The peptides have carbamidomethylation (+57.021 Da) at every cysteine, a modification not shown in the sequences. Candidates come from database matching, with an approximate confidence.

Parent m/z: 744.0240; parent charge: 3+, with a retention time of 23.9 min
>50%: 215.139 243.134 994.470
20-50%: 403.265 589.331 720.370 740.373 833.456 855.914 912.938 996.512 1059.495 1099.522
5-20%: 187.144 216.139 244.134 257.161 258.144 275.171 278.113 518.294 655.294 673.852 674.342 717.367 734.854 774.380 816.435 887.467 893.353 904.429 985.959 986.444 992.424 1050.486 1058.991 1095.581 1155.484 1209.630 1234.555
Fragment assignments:
mz,ion
275.17,y2
403.27,y3
518.29,y4
589.33,y5
720.37,y6
833.46,y7
996.51,y8
1095.58,y9
1209.63,y10
673.85,y11²⁺
717.37,y12²⁺
774.38,y13²⁺
855.91,y14²⁺
912.94,y15²⁺
994.47,y16²⁺
1058.99,y17²⁺
243.13,b2
1234.56,b10
257.16,y2-H2O
258.14,y2-NH3
816.44,y7-NH3
904.43,y15-NH3²⁺
985.96,y16-NH3²⁺
1050.49,y17-NH3²⁺
215.14,a2
278.11,internal YN
1059.50,y17²⁺+i
Possible identities:
* LEYNYNSHNVYIMADKQK | 0.99
Modifications: none; Theoretical neutral mass: 2229.0525 Da; Error: -1.0 ppm; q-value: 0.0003; Precursor neutral mass: 2229.050 Da; Residues the ladder does not order: Q17-K18

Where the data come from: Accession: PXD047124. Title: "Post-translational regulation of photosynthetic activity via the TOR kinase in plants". The specimen is from Nicotiana benthamiana. Agroinfiltrated leaves; biotin-labelled proteins enriched on streptavidin beads, or GFP-fusions immunoprecipitated with anti-GFP nanobody beads; on-bead or S-trap trypsin digestion; C18 nanoLC, Q Exactive Plus positive mode, top-10 DDA. Cleavage enzyme: trypsin. How were the ions fragmented? By HCD.